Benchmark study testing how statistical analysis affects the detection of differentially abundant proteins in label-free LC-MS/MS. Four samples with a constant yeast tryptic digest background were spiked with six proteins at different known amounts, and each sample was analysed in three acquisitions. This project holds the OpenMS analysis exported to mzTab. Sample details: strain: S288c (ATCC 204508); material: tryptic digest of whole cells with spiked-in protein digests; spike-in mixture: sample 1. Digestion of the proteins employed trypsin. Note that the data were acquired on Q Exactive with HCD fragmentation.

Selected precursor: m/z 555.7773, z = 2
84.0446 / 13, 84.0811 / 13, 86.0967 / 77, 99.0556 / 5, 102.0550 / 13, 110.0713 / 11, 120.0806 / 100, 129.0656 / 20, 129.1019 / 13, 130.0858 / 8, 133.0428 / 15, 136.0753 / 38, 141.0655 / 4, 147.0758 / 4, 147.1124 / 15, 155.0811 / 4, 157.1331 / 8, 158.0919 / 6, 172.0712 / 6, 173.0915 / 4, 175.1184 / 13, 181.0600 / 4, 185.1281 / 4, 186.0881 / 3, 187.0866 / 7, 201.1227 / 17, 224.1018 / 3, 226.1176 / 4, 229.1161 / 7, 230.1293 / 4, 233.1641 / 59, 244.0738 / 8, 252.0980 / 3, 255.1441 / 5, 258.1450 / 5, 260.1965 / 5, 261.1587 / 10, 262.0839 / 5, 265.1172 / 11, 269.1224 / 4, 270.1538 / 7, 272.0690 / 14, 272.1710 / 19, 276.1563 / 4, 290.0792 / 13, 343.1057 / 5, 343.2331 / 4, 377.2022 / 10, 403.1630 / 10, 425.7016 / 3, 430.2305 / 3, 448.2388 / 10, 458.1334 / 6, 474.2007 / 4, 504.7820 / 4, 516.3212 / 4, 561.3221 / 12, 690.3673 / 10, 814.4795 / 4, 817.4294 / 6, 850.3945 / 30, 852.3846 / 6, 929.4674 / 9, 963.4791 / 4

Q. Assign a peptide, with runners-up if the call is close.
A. {"FLC(+57.02)ELATEK": 0.99}

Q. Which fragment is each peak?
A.
y1	147.1124
y2	276.1563
y3	377.2022
y4	448.2388
y5	561.3221
y6	690.3673
y7	850.3945
y7^2	425.7016
y8	963.4791
b2	261.1587
y1-H2O	129.1019
y1-NH3	130.0858
y2-H2O	258.1450
y4-H2O	430.2305
a2	233.1641
int AT-H2O	155.0811
int LA-CO	157.1331
int AT	173.0915
int LA	185.1281
int C(+57.02)E-CO	262.0839
int C(+57.02)E-H2O	272.0690
int C(+57.02)E	290.0792
int LC(+57.02)E	403.1630
int C(+57.02)ELA	474.2007
immonium E-H2O	84.0446
immonium K-NH3	84.0811
immonium L/I	86.0967
immonium E	102.0550
immonium F	120.0806
immonium C(cam)	133.0428

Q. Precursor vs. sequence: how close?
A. Since the calculated m/z is 555.7786, the error works out to -2.4 ppm.

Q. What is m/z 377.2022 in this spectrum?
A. m/z 377.2022 is due to y3, that is, the last 3 residues (TEK), charge 1+.

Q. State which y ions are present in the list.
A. y1, y2, y3, y4, y5, y6, y7 and y8.

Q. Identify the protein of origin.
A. Inositol monophosphatase 1 (INM1, P38710), residues 11 to 19.